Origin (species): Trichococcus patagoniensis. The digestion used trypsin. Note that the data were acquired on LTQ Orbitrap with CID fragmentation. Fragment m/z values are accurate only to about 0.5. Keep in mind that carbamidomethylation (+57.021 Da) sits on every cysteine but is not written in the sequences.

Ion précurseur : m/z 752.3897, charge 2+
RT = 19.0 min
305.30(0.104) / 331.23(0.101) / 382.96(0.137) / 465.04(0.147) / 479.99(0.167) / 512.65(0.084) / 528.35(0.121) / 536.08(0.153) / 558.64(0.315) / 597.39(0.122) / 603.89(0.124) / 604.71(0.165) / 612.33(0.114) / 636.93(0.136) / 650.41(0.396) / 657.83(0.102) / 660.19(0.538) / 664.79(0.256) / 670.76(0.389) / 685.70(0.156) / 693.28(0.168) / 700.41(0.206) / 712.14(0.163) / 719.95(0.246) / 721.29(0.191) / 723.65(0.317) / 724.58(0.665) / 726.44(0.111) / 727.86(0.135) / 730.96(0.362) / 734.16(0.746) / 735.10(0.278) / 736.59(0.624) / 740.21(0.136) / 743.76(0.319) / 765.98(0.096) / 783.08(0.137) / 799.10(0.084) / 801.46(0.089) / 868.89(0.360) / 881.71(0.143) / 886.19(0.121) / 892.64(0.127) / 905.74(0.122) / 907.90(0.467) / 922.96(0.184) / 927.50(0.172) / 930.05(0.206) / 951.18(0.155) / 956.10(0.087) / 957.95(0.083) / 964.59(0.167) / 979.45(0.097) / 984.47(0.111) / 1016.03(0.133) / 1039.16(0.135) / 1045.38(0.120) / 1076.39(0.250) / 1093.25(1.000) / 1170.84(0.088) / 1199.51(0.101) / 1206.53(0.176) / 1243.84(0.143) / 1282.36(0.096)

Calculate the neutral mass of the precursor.
Evaluating 2 × (m/z − 1.00728) gives 1502.765 Da.

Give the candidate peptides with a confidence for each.
1. AILINSGNANACTGK [0.99]

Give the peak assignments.
305.30 y3, 465.04 y4, 536.08 y5, 650.41 y6, 721.29 y7, 979.45 y10, 1093.25 y11, 1206.53 y12, 603.89 y12++, 660.19 y13++, 612.33 b6, 1199.51 b12, 1076.39 y11-NH3, 743.76 parent-H2O++

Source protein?
Arginine biosynthesis bifunctional protein ArgJ (argJ, A0A2T5IIL9), residues 72 to 86.

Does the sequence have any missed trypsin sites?
None.

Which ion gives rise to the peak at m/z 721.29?
At m/z 721.29: y7, corresponding to the last 7 residues (ANACTGK), charge 1+.